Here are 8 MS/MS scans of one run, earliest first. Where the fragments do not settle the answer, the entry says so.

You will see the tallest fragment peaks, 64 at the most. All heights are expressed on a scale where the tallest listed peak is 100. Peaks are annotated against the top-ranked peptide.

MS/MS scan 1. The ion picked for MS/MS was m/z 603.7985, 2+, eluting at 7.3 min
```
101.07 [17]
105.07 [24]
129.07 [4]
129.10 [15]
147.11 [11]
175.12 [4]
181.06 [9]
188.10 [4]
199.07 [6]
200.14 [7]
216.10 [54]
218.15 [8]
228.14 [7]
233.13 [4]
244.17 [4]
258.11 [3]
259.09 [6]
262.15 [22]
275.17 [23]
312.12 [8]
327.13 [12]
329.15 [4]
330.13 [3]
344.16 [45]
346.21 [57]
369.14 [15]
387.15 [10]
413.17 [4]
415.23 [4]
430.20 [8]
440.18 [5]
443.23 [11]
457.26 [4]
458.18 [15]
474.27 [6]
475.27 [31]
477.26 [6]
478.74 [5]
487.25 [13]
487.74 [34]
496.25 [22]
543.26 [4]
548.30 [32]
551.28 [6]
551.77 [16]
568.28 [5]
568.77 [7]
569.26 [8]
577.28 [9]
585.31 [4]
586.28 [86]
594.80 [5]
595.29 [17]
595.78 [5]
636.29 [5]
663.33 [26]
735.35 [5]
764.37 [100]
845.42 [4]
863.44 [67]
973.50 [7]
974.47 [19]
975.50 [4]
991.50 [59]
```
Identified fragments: {"imm. Q": 101.07, "y1-H2O": 129.10, "y1": 147.11, "a2": 188.10, "b2-NH3": 199.07, "internal QV-CO": 200.14, "b2": 216.10, "internal QV": 228.14, "b3-NH3": 327.13, "b3": 344.16, "a4": 415.23, "b4": 443.23, "y3": 477.26, "y8-H2O^2+": 487.25, "y8-NH3^2+": 487.74, "y8^2+": 496.25, "y4": 548.30, "y9-H2O^2+": 551.28, "y9-NH3^2+": 551.77, "p-NH3^2+": 595.29, "y5": 663.33, "y6": 764.37, "y7-H2O": 845.42, "y7": 863.44, "y8-H2O": 973.50, "y8-NH3": 974.47, "y8": 991.50}
Match: SQQVTDAC(pam)RK
Conf.: likely
Precursor neutral mass: 1205.582 Da

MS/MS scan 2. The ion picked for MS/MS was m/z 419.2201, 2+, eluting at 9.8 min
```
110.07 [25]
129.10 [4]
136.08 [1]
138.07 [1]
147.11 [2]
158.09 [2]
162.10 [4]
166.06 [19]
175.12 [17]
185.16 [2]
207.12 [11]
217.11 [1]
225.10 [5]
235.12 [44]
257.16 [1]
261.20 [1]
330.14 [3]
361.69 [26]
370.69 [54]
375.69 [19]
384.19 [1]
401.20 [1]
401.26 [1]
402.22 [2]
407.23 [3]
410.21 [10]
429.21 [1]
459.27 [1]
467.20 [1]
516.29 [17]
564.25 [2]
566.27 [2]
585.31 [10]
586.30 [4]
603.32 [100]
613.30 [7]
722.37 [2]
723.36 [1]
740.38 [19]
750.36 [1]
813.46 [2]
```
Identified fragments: {"imm. H": 110.07, "y1-NH3": 158.09, "y1": 175.12, "a2": 207.12, "b2-H2O": 217.11, "internal HS": 225.10, "b2": 235.12, "y2-NH3": 257.16, "internal SGNA": 330.14, "y7-H2O^2+": 361.69, "y7^2+": 370.69, "p-H2O^2+": 410.21, "y4": 459.27, "y5": 516.29, "b6": 564.25, "y6-H2O": 585.31, "y6": 603.32, "y7-H2O": 722.37, "y7-NH3": 723.36, "y7": 740.38}
Match: PHSGNAVR
Conf.: confident
Modifications: none
From protein: LAO/AO transport system ATPase (Amuc_2020, B2UP59)
Position in protein: 56-63
Precursor neutral mass: 836.426 Da
Cleavage: one end was not made by the enzyme

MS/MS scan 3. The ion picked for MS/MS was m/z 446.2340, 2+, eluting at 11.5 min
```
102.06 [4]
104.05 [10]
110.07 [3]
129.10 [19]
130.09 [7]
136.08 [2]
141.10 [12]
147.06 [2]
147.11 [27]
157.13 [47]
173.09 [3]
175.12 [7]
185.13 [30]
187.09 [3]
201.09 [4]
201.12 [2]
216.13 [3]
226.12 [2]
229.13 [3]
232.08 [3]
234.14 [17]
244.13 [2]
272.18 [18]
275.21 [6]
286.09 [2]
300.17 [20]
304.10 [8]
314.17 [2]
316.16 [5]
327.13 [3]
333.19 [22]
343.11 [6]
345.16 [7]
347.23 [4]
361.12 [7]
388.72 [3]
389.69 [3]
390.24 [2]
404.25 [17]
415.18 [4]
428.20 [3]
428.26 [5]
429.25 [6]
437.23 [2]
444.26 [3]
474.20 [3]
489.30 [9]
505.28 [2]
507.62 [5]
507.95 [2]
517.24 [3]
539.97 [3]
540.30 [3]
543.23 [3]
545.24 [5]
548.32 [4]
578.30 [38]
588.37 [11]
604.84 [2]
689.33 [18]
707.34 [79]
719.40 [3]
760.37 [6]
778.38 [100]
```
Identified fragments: {"imm. E": 102.06, "y1-H2O": 129.10, "y1-NH3": 130.09, "y1": 147.11, "a2": 157.13, "internal AE-CO": 173.09, "b2": 185.13, "internal AE": 201.09, "internal LS": 201.12, "y2-H2O": 216.13, "internal C(pam)G": 232.08, "y2": 234.14, "internal EC(pam)-H2O": 286.09, "internal EC(pam)": 304.10, "b3": 314.17, "internal EC(pam)G-H2O": 343.11, "internal C(pam)GL": 345.16, "y3": 347.23, "internal EC(pam)G": 361.12, "y7^2+": 389.69, "y4": 404.25, "p-H2O^2+": 437.23, "internal EC(pam)GL": 474.20, "a5": 517.24, "b5": 545.24, "y5": 578.30, "y6-H2O": 689.33, "y6": 707.34, "y7-H2O": 760.37, "y7": 778.38}
Match: LAEC(pam)GLSK
Conf.: probable
Modifications: propionamide on C4
From protein: Uncharacterized protein (Amuc_1100, B2UR41)
Position in protein: 164-171
Precursor neutral mass: 890.453 Da

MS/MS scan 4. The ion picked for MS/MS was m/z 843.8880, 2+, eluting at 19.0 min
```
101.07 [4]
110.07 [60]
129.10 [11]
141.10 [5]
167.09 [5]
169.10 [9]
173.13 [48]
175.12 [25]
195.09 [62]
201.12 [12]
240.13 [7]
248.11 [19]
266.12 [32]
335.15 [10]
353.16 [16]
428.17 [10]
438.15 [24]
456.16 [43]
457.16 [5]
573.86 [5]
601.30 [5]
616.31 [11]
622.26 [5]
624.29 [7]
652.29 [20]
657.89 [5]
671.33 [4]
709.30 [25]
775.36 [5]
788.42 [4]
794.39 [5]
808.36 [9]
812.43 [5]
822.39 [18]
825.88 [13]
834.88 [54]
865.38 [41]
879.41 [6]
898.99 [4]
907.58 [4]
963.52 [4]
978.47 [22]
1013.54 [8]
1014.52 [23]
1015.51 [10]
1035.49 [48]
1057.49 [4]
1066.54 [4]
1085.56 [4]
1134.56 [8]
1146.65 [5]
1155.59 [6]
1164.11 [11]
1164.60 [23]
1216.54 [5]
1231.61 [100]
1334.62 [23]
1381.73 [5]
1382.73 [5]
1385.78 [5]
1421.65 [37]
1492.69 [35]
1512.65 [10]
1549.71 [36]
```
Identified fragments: {"imm. H": 110.07, "a2": 167.09, "y1": 175.12, "b2": 195.09, "b3-H2O": 248.11, "b3": 266.12, "b4-H2O": 335.15, "b4": 353.16, "a5": 428.17, "b5-H2O": 438.15, "b5": 456.16, "y12^2+": 616.31, "y5": 622.26, "a7": 624.29, "b7": 652.29, "y16^2+": 775.36, "a9": 794.39, "y7": 808.36, "b9": 822.39, "p-H2O^2+": 834.88, "y8": 865.38, "b10": 879.41, "y10": 1035.49, "y11": 1134.56, "y12": 1231.61, "y13": 1334.62, "y14": 1421.65, "y15": 1492.69, "b16": 1512.65, "y16": 1549.71}
Match: HGASCPVGLGVSC(pam)SADR
Conf.: likely
Precursor neutral mass: 1685.761 Da

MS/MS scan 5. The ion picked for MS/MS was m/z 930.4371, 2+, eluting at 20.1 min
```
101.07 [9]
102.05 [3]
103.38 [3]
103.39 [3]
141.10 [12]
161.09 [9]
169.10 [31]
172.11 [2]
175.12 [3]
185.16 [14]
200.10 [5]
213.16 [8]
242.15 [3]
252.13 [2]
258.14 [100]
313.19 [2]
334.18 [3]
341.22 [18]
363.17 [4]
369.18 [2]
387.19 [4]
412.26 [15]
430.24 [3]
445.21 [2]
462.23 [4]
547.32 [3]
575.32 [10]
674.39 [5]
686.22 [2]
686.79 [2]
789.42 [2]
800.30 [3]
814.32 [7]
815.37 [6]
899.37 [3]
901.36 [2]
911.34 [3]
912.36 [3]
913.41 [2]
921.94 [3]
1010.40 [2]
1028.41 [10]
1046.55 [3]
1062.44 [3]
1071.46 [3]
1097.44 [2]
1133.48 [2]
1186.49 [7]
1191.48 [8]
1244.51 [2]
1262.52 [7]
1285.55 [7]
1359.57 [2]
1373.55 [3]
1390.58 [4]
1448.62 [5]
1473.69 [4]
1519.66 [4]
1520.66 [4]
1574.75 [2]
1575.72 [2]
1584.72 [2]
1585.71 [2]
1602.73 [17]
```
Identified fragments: {"imm. Q": 101.07, "imm. E": 102.05, "internal PA-CO": 141.10, "y2": 161.09, "internal PA": 169.10, "internal QA-CO": 172.11, "a2": 185.16, "internal QA": 200.10, "b2": 213.16, "internal IQ": 242.15, "y3": 258.14, "internal IQA": 313.19, "internal AYV": 334.18, "b3": 341.22, "internal QAY": 363.17, "y4-H2O": 369.18, "y4": 387.19, "b4": 412.26, "internal QAYV": 462.23, "a5": 547.32, "b5": 575.32, "b6": 674.39, "b7": 789.42, "y9": 814.32, "b9": 1046.55, "y11": 1071.46, "y12": 1186.49, "y13": 1285.55, "y14": 1448.62, "b14": 1473.69, "y15": 1519.66, "y15 13C": 1520.66, "b15-H2O": 1584.72, "b15-NH3": 1585.71, "b15": 1602.73}
Match: VIQAYVDKEN(-nh3)GGSEEPAA
Conf.: likely
Precursor neutral mass: 1858.860 Da

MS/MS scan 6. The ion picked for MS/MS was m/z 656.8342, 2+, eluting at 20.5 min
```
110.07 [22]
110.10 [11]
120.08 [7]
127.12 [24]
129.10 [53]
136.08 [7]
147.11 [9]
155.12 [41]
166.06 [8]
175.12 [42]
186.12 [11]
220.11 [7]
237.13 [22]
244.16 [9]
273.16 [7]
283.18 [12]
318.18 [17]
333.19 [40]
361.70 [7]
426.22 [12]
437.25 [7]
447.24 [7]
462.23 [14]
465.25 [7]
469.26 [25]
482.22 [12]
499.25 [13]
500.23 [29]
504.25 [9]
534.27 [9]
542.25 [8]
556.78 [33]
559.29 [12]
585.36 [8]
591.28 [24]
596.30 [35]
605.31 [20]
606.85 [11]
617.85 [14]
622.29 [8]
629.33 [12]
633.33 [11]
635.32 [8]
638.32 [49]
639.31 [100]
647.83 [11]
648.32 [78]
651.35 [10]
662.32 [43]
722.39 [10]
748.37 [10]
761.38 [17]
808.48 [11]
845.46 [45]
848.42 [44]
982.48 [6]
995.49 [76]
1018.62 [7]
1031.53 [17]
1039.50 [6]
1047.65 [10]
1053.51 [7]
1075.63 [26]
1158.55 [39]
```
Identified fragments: {"imm. F": 120.08, "a1": 127.12, "imm. Y": 136.08, "b1": 155.12, "y1": 175.12, "b2": 318.18, "y3": 333.19, "b6^2+": 361.70, "a3": 437.25, "y5": 447.24, "b9^2+": 462.23, "b3": 465.25, "y6": 504.25, "b4-H2O": 534.27, "y7": 591.28, "p-H2O^2+": 647.83, "p-NH3^2+": 648.32, "b5": 651.35, "y8": 662.32, "b6": 722.39, "y9": 761.38, "y10": 848.42, "y11": 995.49, "y12": 1158.55}
Match: (+26)-KYFSVASGGGTGR
Conf.: probable
Modifications: an acetaldehyde adduct on the N-terminus
From protein: GGGtGRT protein (Amuc_1903, B2UNK1)
Position in protein: 252-264
Precursor neutral mass: 1311.654 Da

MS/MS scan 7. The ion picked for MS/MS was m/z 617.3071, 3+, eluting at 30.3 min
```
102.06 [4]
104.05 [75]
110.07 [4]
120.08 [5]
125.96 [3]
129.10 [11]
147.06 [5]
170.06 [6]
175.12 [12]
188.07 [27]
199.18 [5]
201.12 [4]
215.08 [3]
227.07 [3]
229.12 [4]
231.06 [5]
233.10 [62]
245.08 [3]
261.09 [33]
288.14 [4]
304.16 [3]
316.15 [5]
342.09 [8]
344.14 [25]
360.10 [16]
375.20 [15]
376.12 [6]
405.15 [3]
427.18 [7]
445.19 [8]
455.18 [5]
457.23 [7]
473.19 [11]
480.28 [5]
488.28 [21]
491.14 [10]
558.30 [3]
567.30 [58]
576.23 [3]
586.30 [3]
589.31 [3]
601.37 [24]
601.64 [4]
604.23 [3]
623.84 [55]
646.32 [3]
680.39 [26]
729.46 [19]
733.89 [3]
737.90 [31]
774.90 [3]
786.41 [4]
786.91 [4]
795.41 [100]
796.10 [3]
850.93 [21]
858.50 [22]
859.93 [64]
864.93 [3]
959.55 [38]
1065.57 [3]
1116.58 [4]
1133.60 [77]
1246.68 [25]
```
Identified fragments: {"imm. E": 102.06, "imm. M": 104.05, "y1": 175.12, "internal DI-CO": 201.12, "internal ED-H2O": 227.07, "internal DI": 229.12, "internal DD": 231.06, "a2": 233.10, "internal ED": 245.08, "b2": 261.09, "internal IC(pam)": 288.14, "y2": 304.16, "internal EDD-H2O": 342.09, "internal DDI": 344.14, "internal EDD": 360.10, "y3": 375.20, "b3": 376.12, "internal C(pam)TE": 405.15, "internal DDII": 457.23, "internal EDDI": 473.19, "y8^2+": 480.28, "y4": 488.28, "b4": 491.14, "y9-H2O^2+": 558.30, "y9^2+": 567.30, "a5": 576.23, "b5": 604.23, "y10^2+": 623.84, "y11^2+": 680.39, "y6": 729.46, "y12^2+": 737.90, "y13-H2O^2+": 786.41, "y13-NH3^2+": 786.91, "y13^2+": 795.41, "y14-H2O^2+": 850.93, "y7": 858.50, "y14^2+": 859.93, "y8": 959.55, "y9-NH3": 1116.58, "y9": 1133.60, "y10": 1246.68}
Match: MEDDIIC(pam)TEKIIAER
Conf.: probable
Modifications: propionamide on C7
From protein: PUR-alpha/beta/gamma DNA/RNA-binding (Amuc_2038, B2UP77)
Position in protein: 1-15
Precursor neutral mass: 1848.899 Da

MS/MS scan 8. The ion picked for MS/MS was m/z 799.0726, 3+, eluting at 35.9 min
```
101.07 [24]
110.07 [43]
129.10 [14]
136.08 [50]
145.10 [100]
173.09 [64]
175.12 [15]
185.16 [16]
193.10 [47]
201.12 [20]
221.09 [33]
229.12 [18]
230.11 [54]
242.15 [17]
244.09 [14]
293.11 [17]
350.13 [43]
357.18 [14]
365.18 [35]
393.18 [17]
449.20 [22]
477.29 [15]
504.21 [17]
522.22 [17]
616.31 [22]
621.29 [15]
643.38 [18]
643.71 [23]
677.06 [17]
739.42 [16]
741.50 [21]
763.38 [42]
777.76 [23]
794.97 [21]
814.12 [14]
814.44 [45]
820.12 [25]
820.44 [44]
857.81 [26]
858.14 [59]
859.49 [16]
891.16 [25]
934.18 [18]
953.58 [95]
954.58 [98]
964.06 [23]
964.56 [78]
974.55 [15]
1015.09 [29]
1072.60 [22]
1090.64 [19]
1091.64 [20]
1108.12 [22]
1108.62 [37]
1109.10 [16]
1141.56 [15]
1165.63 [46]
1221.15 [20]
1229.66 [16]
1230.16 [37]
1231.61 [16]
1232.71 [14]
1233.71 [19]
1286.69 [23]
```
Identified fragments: {"y1-H2O": 129.10, "imm. Y": 136.08, "b2": 201.12, "y7": 763.38, "y21^2+": 1141.56}
Match: ISGSC(pam)IERVLTSDTVPMAYGPK
Conf.: unlikely
Precursor neutral mass: 2394.196 Da

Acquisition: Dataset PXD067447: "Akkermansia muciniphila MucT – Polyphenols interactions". The sample was taken from Akkermansia muciniphila ATCC BAA-835. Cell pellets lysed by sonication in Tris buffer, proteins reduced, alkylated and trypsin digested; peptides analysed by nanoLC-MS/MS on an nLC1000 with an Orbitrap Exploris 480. The sample: strain: MucT (ATCC BAA-835); material: cells; medium: basal medium; treatment: vehicle control; time: 21 h. The protease used was trypsin. The instrument was Orbitrap Exploris 480, and the fragmentation method was HCD.